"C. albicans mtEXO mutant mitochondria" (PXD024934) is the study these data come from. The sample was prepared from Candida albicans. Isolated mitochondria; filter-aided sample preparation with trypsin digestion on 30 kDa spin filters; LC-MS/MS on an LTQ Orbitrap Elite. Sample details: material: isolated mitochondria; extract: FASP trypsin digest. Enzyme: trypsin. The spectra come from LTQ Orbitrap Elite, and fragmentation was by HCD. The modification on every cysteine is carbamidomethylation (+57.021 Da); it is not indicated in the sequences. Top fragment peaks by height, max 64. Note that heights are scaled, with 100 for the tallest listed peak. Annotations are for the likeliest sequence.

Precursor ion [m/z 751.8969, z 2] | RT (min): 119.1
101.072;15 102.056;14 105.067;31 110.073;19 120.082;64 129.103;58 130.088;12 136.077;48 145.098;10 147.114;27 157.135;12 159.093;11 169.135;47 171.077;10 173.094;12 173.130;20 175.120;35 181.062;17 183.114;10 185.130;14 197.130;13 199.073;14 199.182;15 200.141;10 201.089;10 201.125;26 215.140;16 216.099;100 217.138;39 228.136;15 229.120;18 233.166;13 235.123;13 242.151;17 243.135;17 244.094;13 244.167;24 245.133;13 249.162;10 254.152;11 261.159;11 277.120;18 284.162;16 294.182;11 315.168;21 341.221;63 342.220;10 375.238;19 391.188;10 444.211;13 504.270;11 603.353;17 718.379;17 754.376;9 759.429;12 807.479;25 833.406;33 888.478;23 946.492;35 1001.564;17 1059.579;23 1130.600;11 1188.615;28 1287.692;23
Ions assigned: 175.120 (y1), 375.238 (y3), 603.353 (y5), 718.379 (y6), 833.406 (y7), 946.492 (y8), 1059.579 (y9), 1188.615 (y10), 1287.692 (y11), 216.099 (b2), 315.168 (b3), 444.211 (b4), 199.073 (b2-NH3), 101.072 (immonium Q), 102.056 (immonium E)
Best candidate: SQVELIDDIDSLR [90%]
PTMs: none
Precursor error: +11.2 ppm
Cleavages seen: 9 of 12
Protein match: L-serine ammonia-lyase (CHA1, A0A1D8PGA8)
Precursor neutral mass: 1501.779 Da
Stretches of unproven order: S1-Q2, I9-D10, S11-L12
Looks chimeric with: LSTAEIEAALIEDK [z=2] - 147.114 (y1), 201.125 (b2), 391.188 (y3), 504.270 (y4), 759.429 (y7), 888.478 (y8), 1001.564 (y9), 1130.600 (y10)